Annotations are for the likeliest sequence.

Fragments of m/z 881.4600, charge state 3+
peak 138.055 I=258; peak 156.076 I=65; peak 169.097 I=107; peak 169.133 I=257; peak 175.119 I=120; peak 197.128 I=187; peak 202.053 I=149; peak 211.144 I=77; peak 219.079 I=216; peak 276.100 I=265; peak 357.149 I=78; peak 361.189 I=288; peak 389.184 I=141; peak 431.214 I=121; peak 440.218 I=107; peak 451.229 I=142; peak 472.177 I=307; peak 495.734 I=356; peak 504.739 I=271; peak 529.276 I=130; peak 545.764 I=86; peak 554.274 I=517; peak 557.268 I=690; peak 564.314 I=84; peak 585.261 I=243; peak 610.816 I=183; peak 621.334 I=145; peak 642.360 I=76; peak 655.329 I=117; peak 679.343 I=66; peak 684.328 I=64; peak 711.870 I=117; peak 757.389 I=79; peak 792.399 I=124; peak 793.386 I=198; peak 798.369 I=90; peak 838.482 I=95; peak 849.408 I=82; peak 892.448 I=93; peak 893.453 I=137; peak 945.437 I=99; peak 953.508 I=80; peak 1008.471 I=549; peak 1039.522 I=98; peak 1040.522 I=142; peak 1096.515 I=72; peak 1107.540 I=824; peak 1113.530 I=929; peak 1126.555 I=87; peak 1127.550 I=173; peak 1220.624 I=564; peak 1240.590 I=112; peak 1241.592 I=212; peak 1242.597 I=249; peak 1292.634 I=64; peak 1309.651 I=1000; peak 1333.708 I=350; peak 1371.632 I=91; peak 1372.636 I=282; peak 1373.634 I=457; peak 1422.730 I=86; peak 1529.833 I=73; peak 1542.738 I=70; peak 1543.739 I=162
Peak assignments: y1 +H 156.076; y4 +GGS 357.149; y5 +N[+0.9840] 472.177; y6 +I 585.261; y7 +V 684.328; y8 +N 798.369; y9 +F 945.437; y11 +PA 1113.530; y11++ 557.268; y13 +PV 1309.651; y13++ 655.329; y14 +L 1422.730; y14++ 711.870; b6 621.334; b8 +GN 792.399; b9++ +S 440.218; b10 +E 1008.471; b10++ 504.739; b11 +V 1107.540; b11++ 554.274; b12 +I 1220.624; b12++ 610.816; b13 +L 1333.708; b15 +PV 1529.833; y13-NH3 1292.634; b9-H2O++ 431.214; b10-H2O++ 495.734; b11-NH3++ 545.764; PA internal 169.097; PV-CO internal 169.133; PV internal 197.128; LP internal 211.144; FNV internal 361.189; PAFNV internal 529.276; PAFNVI internal 642.360
Sequences that fit:
1) HIADLAGNSEVILPVPAFNVIN[+0.9840]GGSH, near certain, 99%
Calculated mass: 2641.3500 Da; Mass error: +3.1 ppm; Precursor neutral mass: 2641.358 Da; Stretches of unproven order: H1-A6, G7-N8, P14-V15, P16-A17, G23-S25

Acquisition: This one is from Homo sapiens. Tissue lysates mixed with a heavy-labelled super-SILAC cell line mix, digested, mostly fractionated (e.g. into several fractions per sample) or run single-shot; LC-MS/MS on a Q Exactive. Frag. method: HCD.